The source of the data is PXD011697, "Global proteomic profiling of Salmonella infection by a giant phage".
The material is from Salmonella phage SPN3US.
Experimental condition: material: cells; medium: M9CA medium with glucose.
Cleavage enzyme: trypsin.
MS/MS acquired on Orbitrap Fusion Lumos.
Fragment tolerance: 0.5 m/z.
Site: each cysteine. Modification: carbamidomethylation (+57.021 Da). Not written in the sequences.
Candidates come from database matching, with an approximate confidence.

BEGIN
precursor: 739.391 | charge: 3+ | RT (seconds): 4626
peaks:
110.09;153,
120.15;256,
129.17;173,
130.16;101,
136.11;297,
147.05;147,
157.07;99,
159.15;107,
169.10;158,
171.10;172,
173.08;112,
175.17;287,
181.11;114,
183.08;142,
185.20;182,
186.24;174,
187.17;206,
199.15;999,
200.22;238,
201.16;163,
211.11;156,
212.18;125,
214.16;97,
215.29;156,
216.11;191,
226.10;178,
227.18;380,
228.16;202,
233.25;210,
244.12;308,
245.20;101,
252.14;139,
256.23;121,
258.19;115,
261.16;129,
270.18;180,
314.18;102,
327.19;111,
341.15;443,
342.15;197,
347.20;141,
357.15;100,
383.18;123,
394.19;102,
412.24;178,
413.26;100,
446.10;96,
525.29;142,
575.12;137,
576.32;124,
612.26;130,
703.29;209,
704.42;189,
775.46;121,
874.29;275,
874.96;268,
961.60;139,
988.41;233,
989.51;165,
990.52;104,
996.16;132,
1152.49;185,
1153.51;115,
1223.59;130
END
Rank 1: IINEPTAAALAYGLDKEVGN(+0.98)R (98%)
Modifications: deamidation on N20 | Chemical formula: C97H158N26O33 | Calculated mass: 2215.1485 Da | Share of listed intensity explained: 31% | Cleavages seen: 9 of 20
Marked peaks:
199.15 → a2
341.15 → b3
227.18 → b2
136.11 → imm Y
175.17 → y1
988.41 → y9
703.29 → y6
989.51 → y9 13C
347.20 → y3
575.12 → y5
612.26 → y11++
157.07 → y1-H2O
446.10 → y4